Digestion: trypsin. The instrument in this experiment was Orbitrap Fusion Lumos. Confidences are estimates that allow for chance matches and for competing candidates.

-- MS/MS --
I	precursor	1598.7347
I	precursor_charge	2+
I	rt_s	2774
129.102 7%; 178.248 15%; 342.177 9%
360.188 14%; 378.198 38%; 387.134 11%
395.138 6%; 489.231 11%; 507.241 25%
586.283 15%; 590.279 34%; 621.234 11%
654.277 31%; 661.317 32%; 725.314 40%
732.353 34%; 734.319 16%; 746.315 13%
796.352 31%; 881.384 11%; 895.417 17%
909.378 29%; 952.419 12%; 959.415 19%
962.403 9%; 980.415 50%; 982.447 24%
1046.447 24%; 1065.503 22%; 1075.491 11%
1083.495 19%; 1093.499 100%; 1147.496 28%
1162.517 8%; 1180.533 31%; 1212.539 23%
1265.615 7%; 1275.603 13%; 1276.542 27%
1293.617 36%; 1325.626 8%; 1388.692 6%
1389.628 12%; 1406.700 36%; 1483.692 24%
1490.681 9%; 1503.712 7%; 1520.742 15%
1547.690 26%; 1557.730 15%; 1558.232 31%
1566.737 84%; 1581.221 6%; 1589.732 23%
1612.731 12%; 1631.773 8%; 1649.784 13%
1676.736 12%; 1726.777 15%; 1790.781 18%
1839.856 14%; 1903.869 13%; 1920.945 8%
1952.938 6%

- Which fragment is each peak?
  129.10 y1-H2O
342.18 b4-H2O
360.19 b4
378.20 y4
387.13 int(PEC(+57.02))
395.14 int(C(+57.02)YA)
489.23 y5-H2O
507.24 y5
586.28 b6
590.28 y6-CH4SO
621.23 int(PEC(+57.02)YA)
654.28 y6
661.32 y7-CH4SO
725.31 y7
732.35 y8-CH4SO
734.32 int(PEC(+57.02)YAI)
746.32 b7
796.35 y8
881.38 a8
895.42 y9-CH4SO
909.38 b8
952.42 a9
959.42 y9
962.40 b9-H2O
980.42 b9
982.45 y10-CH4SO
1046.45 y10
1065.50 a10
1075.49 b10-H2O
1083.50 y11-CH4SO
1093.50 b10
1147.50 y11
1162.52 b11-H2O
1180.53 b11
1212.54 y12-CH4SO
1265.62 a12
1275.60 b12-H2O
1276.54 y12
1293.62 b12
1325.63 y13-CH4SO
1388.69 b13-H2O
1389.63 y13
1406.70 b13
1483.69 y15-CH4SO
1490.68 y14
1503.71 b14-NH3
1520.74 b14
1547.69 y15
1566.74 precursor-CH4SO^2+
1589.73 precursor-H2O^2+
1612.73 y16-CH4SO
1631.77 b15-H2O
1649.78 b15
1676.74 y16
1726.78 y17-CH4SO
1790.78 y17
1839.86 y18-CH4SO
1903.87 y18
1920.95 b18
1952.94 y19-CH4SO

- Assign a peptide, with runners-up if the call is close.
  #1 KGSSPEC(+57.02)YAISLLNEGTIETSYAAM(+15.99)EGSSK: 0.99

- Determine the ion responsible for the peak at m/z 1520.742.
  mz=1520.742; ion=b14; description=the first 14 residues (KGSSPECYAISLLN), charge 1+

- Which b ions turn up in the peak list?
  b4, b6, b7, b8, b9, b10, b11, b12, b13, b14, b15 and b18.

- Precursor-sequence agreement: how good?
  The calculated m/z equals 1598.7367; accordingly, the error equals -1.2 ppm.

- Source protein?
  CARDB domain-containing protein (PIOMA14_I_1237, A0A0S3UJS1), residues 176 to 205; the same sequence is also encoded elsewhere (other genes: 2).